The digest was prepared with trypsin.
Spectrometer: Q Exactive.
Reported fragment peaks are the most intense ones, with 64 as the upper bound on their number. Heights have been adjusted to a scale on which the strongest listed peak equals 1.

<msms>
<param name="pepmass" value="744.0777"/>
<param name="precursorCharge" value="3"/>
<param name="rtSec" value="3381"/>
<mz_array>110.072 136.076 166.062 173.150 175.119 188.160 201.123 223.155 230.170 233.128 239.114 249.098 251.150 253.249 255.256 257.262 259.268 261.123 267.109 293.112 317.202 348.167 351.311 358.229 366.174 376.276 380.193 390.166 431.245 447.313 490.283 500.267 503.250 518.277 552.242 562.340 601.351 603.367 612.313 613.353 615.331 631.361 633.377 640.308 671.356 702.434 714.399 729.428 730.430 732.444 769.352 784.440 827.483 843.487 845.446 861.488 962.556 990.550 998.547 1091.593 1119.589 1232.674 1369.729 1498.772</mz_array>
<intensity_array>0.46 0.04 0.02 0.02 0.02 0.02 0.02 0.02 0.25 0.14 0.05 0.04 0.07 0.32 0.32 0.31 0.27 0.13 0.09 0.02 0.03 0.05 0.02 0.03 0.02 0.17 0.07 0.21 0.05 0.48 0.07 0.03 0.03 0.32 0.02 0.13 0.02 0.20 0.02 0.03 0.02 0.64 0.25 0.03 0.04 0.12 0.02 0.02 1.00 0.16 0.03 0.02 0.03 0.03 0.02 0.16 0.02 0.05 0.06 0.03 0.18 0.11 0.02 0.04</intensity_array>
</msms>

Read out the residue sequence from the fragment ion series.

The neutral mass is 2229.211 Da for the 3+ precursor at m/z 744.0777.

With water plus a proton (19.018) as the starting point, the y ladder from the C-terminus reads:
y1 376.276: +357.258 = K(+229.16)
y2 447.313: +71.037 = A
y3 562.340: +115.027 = D
y4 633.377: +71.037 = A
y5 732.444: +99.067 = V
y6 861.488: +129.044 = E
y7 998.547: +137.059 = H
MH+ minus the last y ion: 1231.67 = a gap that this step does not resolve

b-ion series, N-terminus onward, starting at 1.007 (a proton):
b1 317.202: +316.195 = S with the terminal +229.16
b2 431.245: +114.043 = N
b3 518.277: +87.032 = S
b4 631.361: +113.084 = L/I
b5 730.430: +99.069 = V
b6 827.483: +97.053 = P
b7 990.550: +163.067 = Y
b8 1119.589: +129.039 = E
b9 1232.674: +113.085 = L/I
b10 1369.729: +137.055 = H
b11 1498.772: +129.043 = E

The peptide comes out as [+229.1629]-SNSLVPYELHEVADAK[+229.1629], calculated mass 2229.205 Da. The ladders do not distinguish L from I.

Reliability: firm
Marked peaks: {"730.430": "b5", "631.361": "b4", "447.313": "y2", "110.072": "immonium H", "518.277": "b3", "230.170": "tag ion", "633.377": "y4", "390.166": "internal PYE", "603.367": "a4", "1119.589": "b8", "376.276": "y1", "861.488": "y6", "732.444": "y5", "233.128": "internal PY-28", "261.123": "internal PY", "562.340": "y3", "702.434": "a5", "1232.674": "b9", "267.109": "internal HE", "490.283": "a3", "380.193": "internal ELH", "251.150": "internal LH", "998.547": "y7", "431.245": "b2", "990.550": "b7", "348.167": "internal HEV-18", "239.114": "internal HE-28", "136.076": "immonium Y", "249.098": "internal HE-18", "1498.772": "b11", "613.353": "b4-18", "503.250": "internal PYEL", "500.267": "b3-18", "769.352": "internal PYELHE", "827.483": "b6", "317.202": "b1", "1091.593": "a8", "640.308": "internal PYELH", "1369.729": "b10", "962.556": "a7", "223.155": "internal LH-28", "293.112": "internal YE", "201.123": "internal SL", "366.174": "internal HEV"}